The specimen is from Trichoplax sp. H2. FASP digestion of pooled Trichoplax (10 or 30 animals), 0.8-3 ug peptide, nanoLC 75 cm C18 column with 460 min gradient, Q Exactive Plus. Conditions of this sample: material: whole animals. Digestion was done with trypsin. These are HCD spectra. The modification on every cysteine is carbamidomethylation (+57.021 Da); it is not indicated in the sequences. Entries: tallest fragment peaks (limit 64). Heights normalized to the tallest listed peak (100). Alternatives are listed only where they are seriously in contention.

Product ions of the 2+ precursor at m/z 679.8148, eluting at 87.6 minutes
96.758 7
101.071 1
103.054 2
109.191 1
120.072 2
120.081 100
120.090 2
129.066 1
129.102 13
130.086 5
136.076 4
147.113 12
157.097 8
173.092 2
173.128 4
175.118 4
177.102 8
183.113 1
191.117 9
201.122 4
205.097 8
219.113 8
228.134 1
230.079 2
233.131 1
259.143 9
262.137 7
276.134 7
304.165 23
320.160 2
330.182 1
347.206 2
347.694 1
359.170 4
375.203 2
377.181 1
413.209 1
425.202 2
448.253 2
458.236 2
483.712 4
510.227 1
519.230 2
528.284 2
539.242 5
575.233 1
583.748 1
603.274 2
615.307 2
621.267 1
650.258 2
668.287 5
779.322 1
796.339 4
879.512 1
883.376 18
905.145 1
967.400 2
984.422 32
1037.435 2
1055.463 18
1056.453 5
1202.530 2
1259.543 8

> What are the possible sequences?
VGFATSQENYDK
Chance of being right: 99%

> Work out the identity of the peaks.
147.113 y(1) +K, 262.137 y(2) +D, 425.202 y(3) +Y, 539.242 y(4) +N, 668.287 y(5) +E, 796.339 y(6) +Q, 883.376 y(7) +S, 984.422 y(8) +T, 1055.463 y(9) +A, 1202.530 y(10) +F, 1259.543 y(11) +G, 157.097 b(2) +VG, 304.165 b(3) +F, 375.203 b(4) +A, 130.086 y(1)-NH3, 779.322 y(6)-NH3, 967.400 y(8)-NH3, 483.712 y(8)-H2O^2+, 519.230 y(9)-H2O^2+, 621.267 y(11)-H2O^2+, 458.236 b(5)-H2O, 129.102 a(2), 347.206 a(4), 173.092 int AT, 177.102 int GF-CO, 191.117 int FA-CO, 205.097 int GF, 219.113 int FA, 276.134 int GFA, 320.160 int FAT, 377.181 int GFAT, 101.071 imm(Q), 120.081 imm(F), 136.076 imm(Y)

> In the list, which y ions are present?
y1, y2, y3, y4, y5, y6, y7, y8, y9, y10 and y11.

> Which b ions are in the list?
b2, b3 and b4.

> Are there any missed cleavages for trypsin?
Missed cleavages: none.